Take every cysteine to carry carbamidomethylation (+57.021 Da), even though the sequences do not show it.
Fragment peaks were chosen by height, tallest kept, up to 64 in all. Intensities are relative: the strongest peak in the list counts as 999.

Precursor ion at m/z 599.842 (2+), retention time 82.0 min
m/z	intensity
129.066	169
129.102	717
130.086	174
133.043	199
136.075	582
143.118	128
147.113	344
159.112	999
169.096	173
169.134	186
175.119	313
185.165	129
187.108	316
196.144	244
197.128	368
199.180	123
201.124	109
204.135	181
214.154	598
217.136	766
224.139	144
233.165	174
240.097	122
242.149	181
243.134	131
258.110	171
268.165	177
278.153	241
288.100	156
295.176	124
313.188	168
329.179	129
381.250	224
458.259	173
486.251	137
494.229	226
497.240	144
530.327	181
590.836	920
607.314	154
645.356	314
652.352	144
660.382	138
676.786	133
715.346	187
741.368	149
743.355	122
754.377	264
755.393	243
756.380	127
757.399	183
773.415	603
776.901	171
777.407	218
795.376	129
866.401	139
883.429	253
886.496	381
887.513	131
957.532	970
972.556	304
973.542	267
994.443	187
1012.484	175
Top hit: QIALQDELLR
Probability correct: 99%
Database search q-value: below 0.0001
Measured neutral mass: 1197.669 Da
Order taken from the database: Q1-I2, E7-L9
Matched peaks: 175.119 is y1+, 530.327 is y4+, 645.356 is y5+, 773.415 is y6+, 886.496 is y7+, 957.532 is y8+, 242.149 is b2+, 313.188 is b3+, 756.380 is y6-NH3+, 224.139 is b2-H2O+, 295.176 is b3-H2O+, 214.154 is a2+, 590.836 is prec-H2O++

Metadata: The sample is from Cricetulus griseus. The digest was prepared with trypsin. The fragmentation method was HCD, and the measurements were made on Orbitrap Eclipse.